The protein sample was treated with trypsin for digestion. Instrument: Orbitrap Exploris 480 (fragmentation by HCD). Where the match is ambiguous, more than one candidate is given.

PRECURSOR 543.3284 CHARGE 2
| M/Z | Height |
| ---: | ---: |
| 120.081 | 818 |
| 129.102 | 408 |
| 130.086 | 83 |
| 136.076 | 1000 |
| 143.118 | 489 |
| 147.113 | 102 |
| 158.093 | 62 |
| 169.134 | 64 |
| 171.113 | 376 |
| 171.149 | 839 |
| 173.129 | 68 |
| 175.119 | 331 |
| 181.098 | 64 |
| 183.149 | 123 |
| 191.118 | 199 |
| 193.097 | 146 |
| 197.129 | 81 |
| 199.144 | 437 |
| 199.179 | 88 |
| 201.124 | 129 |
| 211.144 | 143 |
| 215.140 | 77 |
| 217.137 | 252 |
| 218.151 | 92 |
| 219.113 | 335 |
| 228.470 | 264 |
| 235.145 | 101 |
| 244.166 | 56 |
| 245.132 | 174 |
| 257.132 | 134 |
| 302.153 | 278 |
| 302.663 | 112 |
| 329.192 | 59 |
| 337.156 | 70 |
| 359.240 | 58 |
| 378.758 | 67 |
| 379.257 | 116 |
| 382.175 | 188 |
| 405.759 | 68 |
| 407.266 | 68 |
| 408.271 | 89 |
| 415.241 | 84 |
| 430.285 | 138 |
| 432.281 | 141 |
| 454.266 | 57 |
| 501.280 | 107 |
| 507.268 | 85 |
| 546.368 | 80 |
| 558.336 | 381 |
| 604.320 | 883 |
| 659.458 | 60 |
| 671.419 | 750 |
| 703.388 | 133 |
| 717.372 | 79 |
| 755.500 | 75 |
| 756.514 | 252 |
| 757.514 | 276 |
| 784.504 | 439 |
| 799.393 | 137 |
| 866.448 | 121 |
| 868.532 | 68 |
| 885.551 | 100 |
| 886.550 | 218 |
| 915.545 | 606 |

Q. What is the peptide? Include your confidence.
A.
  AVMLIQAAIR	confident, 99%

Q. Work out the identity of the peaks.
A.
143.118 → a2
158.093 → y1-NH3
171.113 → b2
175.119 → y1
302.153 → b3
359.240 → y3
415.241 → b4
558.336 → y5
671.419 → y6
784.504 → y7
915.545 → y8

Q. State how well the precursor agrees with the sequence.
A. By calculation the m/z is 543.3286, which means an error of -0.4 ppm.

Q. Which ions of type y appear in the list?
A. y1, y3, y5, y6, y7 and y8.

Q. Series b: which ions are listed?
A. b2, b3 and b4.

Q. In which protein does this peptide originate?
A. Unconventional myosin-XIX (MYO19, Q96H55), residues 786 to 795.